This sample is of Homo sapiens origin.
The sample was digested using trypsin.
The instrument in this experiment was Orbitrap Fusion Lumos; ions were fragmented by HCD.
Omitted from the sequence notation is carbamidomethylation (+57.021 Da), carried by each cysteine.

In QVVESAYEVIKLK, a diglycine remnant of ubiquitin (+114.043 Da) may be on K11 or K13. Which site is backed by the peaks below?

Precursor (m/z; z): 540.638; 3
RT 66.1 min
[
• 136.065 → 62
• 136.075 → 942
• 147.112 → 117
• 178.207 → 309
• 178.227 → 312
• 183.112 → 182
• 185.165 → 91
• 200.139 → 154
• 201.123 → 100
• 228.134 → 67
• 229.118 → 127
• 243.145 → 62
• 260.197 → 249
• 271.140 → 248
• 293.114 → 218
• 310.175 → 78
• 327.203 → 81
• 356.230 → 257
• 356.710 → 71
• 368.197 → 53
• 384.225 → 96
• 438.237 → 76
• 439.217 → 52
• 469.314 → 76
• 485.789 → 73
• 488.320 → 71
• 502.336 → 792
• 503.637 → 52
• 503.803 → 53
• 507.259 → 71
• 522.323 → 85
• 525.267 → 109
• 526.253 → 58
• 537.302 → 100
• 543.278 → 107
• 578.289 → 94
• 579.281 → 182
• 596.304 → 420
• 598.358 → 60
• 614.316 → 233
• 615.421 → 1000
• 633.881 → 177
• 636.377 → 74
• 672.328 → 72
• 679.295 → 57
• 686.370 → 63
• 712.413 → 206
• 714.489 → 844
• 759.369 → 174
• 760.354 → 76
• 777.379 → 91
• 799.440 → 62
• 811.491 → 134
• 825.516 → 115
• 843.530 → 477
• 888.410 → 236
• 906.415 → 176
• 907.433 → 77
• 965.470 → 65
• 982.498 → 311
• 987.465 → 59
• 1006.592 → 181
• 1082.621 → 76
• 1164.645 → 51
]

Result: site K11, QVVESAYEVIK[+114.0429]LK. The evidence from y1 at 147.112 and y2 at 260.197 fits K11 and not K13.

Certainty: near certain
Peak identities: imm(Y) 136.075, y1 147.112, a2 200.139, internal-VE-CO 201.123, b2 228.134, internal-VE 229.118, y2 260.197, internal-YE 293.114, b3-NH3 310.175, b3 327.203, internal-IK[+114.0429] 356.230, b4-H2O 438.237, b4-NH3 439.217, internal-IK[+114.0429]L 469.314, y3 502.336, y7++ 503.803, b5-H2O 525.267, b5-NH3 526.253, b5 543.278, b6-H2O 596.304, b6 614.316, y4 615.421, y5 714.489, b7-H2O 759.369, b7-NH3 760.354, b7 777.379, y6-H2O 825.516, y6 843.530, b8-H2O 888.410, b8 906.415, y7 1006.592